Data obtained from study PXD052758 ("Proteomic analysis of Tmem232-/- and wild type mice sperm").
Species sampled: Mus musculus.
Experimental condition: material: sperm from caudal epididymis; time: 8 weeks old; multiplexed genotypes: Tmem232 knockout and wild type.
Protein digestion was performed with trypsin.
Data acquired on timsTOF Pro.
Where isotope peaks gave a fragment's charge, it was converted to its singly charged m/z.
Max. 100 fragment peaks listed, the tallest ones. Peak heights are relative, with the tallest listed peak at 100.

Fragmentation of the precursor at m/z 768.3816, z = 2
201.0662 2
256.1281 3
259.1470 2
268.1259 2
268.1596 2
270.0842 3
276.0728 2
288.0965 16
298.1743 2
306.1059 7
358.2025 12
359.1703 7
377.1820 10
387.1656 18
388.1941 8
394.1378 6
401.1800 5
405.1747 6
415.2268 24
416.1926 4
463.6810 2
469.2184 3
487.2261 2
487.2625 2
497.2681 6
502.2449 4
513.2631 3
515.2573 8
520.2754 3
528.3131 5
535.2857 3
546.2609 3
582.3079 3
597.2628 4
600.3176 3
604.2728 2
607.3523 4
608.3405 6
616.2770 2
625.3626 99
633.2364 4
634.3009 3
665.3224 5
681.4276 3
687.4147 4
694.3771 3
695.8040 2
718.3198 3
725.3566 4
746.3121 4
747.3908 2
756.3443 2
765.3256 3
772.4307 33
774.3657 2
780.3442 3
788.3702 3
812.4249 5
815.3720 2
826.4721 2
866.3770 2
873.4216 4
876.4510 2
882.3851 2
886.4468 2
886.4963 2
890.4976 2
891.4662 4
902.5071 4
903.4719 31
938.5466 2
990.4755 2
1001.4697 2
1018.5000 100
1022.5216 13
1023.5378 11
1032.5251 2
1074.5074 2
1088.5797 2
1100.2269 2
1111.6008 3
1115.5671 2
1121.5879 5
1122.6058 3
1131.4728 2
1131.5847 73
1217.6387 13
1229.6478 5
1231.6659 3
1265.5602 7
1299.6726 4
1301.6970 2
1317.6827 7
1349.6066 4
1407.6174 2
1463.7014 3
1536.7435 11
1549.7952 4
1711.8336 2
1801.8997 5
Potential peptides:
1. MSSVIDMFPIGPNK, probability 99%
Mods: none
Bond coverage: 10 of 13
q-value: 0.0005
From protein: Collagen alpha-5(VI) chain (Col6a5, A6H584)
Location: 497-510
Taxon: Mus musculus
Measured neutral mass: 1534.749 Da
Termini: one end was not made by the enzyme
Marked peaks:
- b2-H2O+, 201.0662
- b3-H2O+, 288.0965
- b3+, 306.1059
- y3+, 358.2025
- a4+, 377.1820
- b4-H2O+, 387.1656
- DMF internal, 394.1378
- b4+, 405.1747
- y4+, 415.2268
- y5+, 528.3131
- y6-NH3+, 608.3405
- y6+, 625.3626
- b7-H2O+, 746.3121
- y7+, 772.4307
- y8-NH3+, 886.4468
- y8+, 903.4719
- y9-NH3+, 1001.4697
- y9+, 1018.5000
- y10+, 1131.5847
- y12-H2O+, 1299.6726
- y12+, 1317.6827